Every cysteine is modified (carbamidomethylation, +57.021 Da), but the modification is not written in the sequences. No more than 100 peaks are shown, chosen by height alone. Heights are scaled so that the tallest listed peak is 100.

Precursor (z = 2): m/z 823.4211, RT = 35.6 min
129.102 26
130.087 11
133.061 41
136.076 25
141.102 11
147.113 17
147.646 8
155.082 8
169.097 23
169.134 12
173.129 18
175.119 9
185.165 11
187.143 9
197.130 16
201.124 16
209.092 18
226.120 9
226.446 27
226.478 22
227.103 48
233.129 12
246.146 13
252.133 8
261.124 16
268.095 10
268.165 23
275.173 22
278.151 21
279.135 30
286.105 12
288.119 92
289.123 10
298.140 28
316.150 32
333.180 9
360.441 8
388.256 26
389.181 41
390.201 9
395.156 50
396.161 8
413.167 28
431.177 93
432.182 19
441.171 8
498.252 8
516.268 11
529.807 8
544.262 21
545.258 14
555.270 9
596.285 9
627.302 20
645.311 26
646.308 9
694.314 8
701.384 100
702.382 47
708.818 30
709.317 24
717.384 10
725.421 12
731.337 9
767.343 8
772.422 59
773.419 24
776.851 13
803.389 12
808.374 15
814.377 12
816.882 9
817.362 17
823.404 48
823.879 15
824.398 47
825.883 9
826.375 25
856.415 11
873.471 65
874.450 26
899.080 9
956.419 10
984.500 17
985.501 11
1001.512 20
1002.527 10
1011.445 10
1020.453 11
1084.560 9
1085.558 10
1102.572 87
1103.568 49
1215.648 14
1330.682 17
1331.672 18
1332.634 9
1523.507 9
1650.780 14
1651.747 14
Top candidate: (ac)-TTADITQTAPTDLGAK
Reliability: 0.99
Modifications: acetylation on the N-terminus
Formula: C69H116N18O28
Matched intensity: 52%
Bond coverage: 10 of 15
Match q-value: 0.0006
Neutral mass: 1644.828 Da
Stretches of unproven order: T1-A3, P10-D12, G14-A15
Peak labels: 147.113 y1, 275.173 y3, 388.256 y4, 701.384 y7, 772.422 y8, 873.471 y9, 1001.512 y10, 1102.572 y11, 1215.648 y12, 1330.682 y13, 316.150 b3, 431.177 b4, 544.262 b5, 645.311 b6, 129.102 y1-H2O, 130.087 y1-NH3, 201.124 y2-NH3, 984.500 y10-NH3, 1084.560 y11-H2O, 1085.558 y11-NH3, 227.103 b2-H2O, 298.140 b3-H2O, 413.167 b4-H2O, 627.302 b6-H2O, 856.415 b8-H2O, 516.268 a5, 141.102 int. AP-CO, 169.097 int. AP, 288.119 int. TAD, 289.123 int. TAD iso1, 432.182 b4 iso1, 702.382 y7 iso1, 773.419 y8 iso1, 985.501 y10-NH3 iso1, 1103.568 y11 iso1

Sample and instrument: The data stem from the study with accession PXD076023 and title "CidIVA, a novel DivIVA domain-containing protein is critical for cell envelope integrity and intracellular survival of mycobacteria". The study examines the function of DivIVA-domain proteins of Mycobacterium smegmatis, here the interaction partners of Msm5083 in lipid biogenesis. Anti-FLAG immunoprecipitates from a strain expressing 3XFLAG-tagged Msm5083 and from a control strain carrying the empty 3XFLAG vector, both grown 12 h, were compared in four biological replicates each. Proteins were proteolysed with trypsin. Instrument: orbitrap (fragmentation by HCD).